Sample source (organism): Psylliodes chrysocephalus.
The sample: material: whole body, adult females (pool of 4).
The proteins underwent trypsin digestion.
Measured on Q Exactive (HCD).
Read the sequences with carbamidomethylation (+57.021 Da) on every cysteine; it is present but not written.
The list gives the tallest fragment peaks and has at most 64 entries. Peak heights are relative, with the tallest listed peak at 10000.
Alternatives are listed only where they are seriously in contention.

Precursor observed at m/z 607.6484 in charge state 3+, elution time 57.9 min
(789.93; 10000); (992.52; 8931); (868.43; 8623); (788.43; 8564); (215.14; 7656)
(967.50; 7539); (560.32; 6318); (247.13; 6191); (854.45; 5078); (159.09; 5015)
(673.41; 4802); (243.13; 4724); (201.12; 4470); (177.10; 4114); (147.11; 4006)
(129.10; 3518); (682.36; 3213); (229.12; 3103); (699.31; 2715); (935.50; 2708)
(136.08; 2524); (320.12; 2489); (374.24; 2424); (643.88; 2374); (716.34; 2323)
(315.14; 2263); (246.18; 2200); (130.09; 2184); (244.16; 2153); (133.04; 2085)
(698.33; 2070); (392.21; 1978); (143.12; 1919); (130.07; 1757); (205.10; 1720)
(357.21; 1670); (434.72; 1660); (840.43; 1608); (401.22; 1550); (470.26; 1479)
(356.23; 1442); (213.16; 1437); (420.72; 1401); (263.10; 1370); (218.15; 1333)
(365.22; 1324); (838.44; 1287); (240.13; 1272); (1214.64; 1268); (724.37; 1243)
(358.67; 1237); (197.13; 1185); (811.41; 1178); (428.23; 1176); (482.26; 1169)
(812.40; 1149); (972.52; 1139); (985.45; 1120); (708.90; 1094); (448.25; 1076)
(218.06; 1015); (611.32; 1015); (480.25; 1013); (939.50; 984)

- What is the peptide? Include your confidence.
  #1 QKEICGLGFDLWQVK [near certain]

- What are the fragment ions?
  129.10,y1-H2O
130.09,y1-NH3
133.04,immonium C(cam)
147.11,y1
159.09,immonium W
177.10,internal GF-CO
201.12,internal DL-CO
205.10,internal GF
215.14,internal EI-CO
218.06,internal CG
229.12,internal DL
240.13,b2-NH3
243.13,internal EI
246.18,y2
263.10,internal FD
315.14,internal WQ
320.12,internal GFD
356.23,y3-H2O
357.21,y3-NH3
358.67,b6++
374.24,y3
428.23,internal LWQ
434.72,b8-H2O++
482.26,b4-NH3
560.32,y4
673.41,y5
698.33,b6-H2O
699.31,b6-NH3
716.34,b6
788.43,y6
811.41,b7-H2O
812.40,b7-NH3
868.43,b8-H2O
935.50,y7
992.52,y8